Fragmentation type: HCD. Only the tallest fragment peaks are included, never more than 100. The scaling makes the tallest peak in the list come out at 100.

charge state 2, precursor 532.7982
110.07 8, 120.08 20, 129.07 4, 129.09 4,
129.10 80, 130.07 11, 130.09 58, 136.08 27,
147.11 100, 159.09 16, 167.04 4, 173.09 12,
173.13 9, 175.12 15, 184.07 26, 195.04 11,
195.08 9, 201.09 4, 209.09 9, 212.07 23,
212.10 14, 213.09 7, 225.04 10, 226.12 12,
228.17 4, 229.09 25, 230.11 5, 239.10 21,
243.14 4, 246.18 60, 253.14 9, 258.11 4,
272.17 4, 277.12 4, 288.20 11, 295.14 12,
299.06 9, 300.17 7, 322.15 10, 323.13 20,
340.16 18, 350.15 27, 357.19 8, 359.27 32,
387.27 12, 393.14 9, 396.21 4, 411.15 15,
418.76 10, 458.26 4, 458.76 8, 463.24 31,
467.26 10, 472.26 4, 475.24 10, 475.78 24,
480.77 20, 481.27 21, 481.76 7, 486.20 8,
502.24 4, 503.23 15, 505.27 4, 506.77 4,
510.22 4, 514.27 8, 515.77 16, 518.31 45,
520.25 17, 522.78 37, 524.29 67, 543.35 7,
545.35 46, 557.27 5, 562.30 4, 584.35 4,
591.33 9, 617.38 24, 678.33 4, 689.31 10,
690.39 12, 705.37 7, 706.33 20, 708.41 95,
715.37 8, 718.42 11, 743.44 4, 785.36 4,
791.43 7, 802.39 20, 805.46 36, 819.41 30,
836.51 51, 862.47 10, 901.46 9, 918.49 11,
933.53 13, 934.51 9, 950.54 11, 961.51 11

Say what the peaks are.
* 147.11 = y1
* 246.18 = y2
* 359.27 = y3
* 545.35 = y4
* 708.41 = y5
* 836.51 = y6
* 418.76 = y6(2+)
* 950.54 = y7
* 475.78 = y7(2+)
* 229.09 = b2
* 357.19 = b3
* 520.25 = b4
* 706.33 = b5
* 819.41 = b6
* 918.49 = b7
* 129.10 = y1-H2O
* 130.09 = y1-NH3
* 228.17 = y2-H2O
* 467.26 = y7-NH3(2+)
* 212.07 = b2-NH3
* 340.16 = b3-NH3
* 502.24 = b4-H2O
* 503.23 = b4-NH3
* 689.31 = b5-NH3
* 802.39 = b6-NH3
* 901.46 = b7-NH3
* 791.43 = a6
* 524.29 = parent-NH3(2+)
* 243.14 = internal NK
* 272.17 = internal WL-CO
* 300.17 = internal WL
* 322.15 = internal YW-CO
* 350.15 = internal YW
* 463.24 = internal YWL
* 562.30 = internal YWLV
* 136.08 = Y immonium
* 159.09 = W immonium

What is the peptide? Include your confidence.
NNKYWLVK - near certain

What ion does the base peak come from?
You are looking at y1 at m/z 147.11, which corresponds to the last residue (K), charge 1+.

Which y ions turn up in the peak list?
y1, y2, y3, y4, y5, y6 and y7.

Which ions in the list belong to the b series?
b2, b3, b4, b5, b6 and b7.